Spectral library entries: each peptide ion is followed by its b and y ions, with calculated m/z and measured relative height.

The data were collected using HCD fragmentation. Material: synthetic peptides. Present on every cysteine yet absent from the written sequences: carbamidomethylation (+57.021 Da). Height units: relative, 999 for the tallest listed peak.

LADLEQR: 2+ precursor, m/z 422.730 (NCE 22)
175.119(20) = y1
185.128(440) = b2
300.155(160) = b3
303.178(80) = y2
330.669(20) = y5++
366.188(20) = y6++
413.239(20) = b4
432.220(170) = y3
542.282(10) = b5
545.304(160) = y4
660.331(999) = y5
731.368(380) = y6

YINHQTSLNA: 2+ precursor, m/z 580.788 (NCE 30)
204.098(999) = y2
277.155(220) = b2
317.182(80) = y3
391.198(80) = b3
422.701(130) = b7++
499.257(50) = y9++
528.257(250) = b4
536.265(100) = b9++
656.315(370) = b5
757.363(360) = b6
844.395(799) = b7
884.422(130) = y8
957.479(450) = b8

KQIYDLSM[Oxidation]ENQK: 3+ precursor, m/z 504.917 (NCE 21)
333.150(200) = y5++
370.245(100) = b3
376.666(500) = y6++
389.214(100) = y3
424.729(100) = b7++
518.257(400) = y4
648.335(999) = b5
665.292(599) = y5
752.324(599) = y6
761.419(599) = b6
848.451(100) = b7

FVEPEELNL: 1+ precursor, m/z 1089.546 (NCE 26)
246.145(10) = y2
247.144(40) = b2
359.229(10) = y3
376.187(60) = b3
488.271(20) = y4
602.282(60) = b5
714.367(999) = y6
731.325(210) = b6
843.409(150) = y7
844.409(360) = b7
958.452(140) = b8

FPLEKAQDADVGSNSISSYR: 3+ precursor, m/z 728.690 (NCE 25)
175.119(43) = y1
245.128(114) = b2
338.182(29) = y2
358.213(29) = b3
425.214(86) = y3
465.240(43) = b8++
485.733(43) = y9++
487.255(43) = b4
500.759(71) = b9++
512.246(357) = y4
535.267(128) = y10++
558.272(542) = b10++
592.781(29) = y11++
607.806(328) = b11++
615.350(29) = b5
625.330(243) = y5
636.317(143) = b12++
679.833(71) = b13++
686.387(29) = b6
712.362(214) = y6
736.854(114) = b14++
780.370(143) = b15++
814.446(43) = b7
826.405(214) = y7
836.912(29) = b16++
880.429(29) = b17++
913.437(228) = y8
913.929(29) = y17++
929.473(29) = b8
970.459(999) = y9
1000.510(57) = b9
1018.998(57) = y19++
1069.527(143) = y10
1115.537(171) = b10
1184.554(71) = y11
1214.605(100) = b11
1255.591(29) = y12
1271.627(43) = b12
1358.659(29) = b13